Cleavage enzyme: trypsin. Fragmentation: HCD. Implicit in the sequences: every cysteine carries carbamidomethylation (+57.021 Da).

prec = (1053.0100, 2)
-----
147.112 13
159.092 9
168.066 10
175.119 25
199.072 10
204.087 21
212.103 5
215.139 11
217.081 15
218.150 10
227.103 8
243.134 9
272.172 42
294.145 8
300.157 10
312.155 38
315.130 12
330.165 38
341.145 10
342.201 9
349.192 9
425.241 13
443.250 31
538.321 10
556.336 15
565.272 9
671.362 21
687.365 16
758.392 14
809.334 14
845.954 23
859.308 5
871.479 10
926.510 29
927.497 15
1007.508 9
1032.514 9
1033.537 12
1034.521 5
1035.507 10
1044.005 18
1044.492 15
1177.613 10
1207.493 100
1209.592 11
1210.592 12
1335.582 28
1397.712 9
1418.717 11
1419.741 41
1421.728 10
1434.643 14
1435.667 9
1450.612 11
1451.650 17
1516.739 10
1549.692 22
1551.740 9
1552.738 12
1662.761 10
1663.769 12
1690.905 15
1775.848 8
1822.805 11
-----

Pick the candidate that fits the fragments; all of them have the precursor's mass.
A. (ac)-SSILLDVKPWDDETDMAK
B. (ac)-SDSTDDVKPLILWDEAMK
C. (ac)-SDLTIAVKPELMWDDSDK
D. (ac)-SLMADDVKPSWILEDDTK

The answer is A. Count of matched b and y ions: 16 for A, 2 for B, 1 for C and 2 for D.

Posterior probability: 0.99
Explained peaks:
y1 +K: 147.112
y2 +A: 218.150
y3 +M: 349.192
y5 +TD: 565.272
y7 +DE: 809.334
y10 +PWD: 1207.493
y11 +K: 1335.582
y12 +V: 1434.643
y13 +D: 1549.692
y14 +L: 1662.761
y15 +L: 1775.848
b2 +(ac)-SS: 217.081
b3 +I: 330.165
b4 +L: 443.250
b5 +L: 556.336
b6 +D: 671.362
b2-H2O: 199.072
b3-H2O: 312.155
b4-H2O: 425.241
b5-H2O: 538.321
precursor-H2O++: 1044.005
precursor-NH3++: 1044.492
int. LLD: 342.201
imm(W): 159.092
y14 isotope: 1663.769